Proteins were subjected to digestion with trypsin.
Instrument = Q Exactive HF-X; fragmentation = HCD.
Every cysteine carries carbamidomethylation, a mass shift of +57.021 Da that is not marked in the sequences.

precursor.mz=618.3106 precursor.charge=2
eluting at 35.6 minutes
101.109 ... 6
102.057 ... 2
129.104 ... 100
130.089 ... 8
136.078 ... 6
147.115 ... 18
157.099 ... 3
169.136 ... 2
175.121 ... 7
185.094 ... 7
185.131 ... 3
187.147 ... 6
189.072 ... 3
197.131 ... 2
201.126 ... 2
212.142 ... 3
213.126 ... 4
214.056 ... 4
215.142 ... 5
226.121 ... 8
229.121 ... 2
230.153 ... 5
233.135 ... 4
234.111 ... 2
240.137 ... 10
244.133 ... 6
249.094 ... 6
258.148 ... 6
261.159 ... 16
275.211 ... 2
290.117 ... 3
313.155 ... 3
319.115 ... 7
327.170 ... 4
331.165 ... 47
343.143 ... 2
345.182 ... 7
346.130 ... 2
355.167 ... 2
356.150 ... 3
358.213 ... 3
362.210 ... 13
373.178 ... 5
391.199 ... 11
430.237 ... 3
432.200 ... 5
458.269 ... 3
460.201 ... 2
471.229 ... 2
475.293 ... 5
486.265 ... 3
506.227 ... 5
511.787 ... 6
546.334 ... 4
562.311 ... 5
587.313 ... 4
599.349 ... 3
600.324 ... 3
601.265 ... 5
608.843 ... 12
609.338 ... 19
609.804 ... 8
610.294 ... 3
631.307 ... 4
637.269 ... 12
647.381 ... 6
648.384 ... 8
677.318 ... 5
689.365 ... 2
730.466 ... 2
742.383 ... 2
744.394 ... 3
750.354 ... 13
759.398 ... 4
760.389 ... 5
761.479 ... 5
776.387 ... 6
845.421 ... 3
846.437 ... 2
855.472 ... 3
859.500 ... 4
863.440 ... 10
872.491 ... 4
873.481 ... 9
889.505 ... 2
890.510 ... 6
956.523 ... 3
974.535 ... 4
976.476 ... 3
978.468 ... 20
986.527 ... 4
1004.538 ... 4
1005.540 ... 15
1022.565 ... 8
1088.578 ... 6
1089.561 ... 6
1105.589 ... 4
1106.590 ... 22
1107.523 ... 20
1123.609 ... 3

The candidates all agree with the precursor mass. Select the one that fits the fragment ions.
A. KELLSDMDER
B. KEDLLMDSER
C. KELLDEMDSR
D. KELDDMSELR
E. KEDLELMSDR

Option B, KEDLLMDSER.

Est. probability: 0.99
Peaks accounted for:
| m/z | ion |
|---|---|
| 101.109 | a1 |
| 102.057 | E immonium |
| 175.121 | y1 |
| 230.153 | a2 |
| 240.137 | b2-18 |
| 258.148 | b2 |
| 345.182 | a3 |
| 355.167 | b3-18 |
| 356.150 | b3-17 |
| 373.178 | b3 |
| 391.199 | y3 |
| 458.269 | a4 |
| 486.265 | b4 |
| 506.227 | y4 |
| 599.349 | b5 |
| 637.269 | y5 |
| 750.354 | y6 |
| 845.421 | b7 |
| 863.440 | y7 |
| 978.468 | y8 |
| 1107.523 | y9 |
Likely interfering peptide: KTDELTALTNK (2+, m/z 617.35): y1 147.115, y2 261.159, y3 362.210, y4 475.293, y5 546.334, b5 587.313, y6 647.381, b7 759.398, y8 889.505, y9 1004.538, y10 1105.589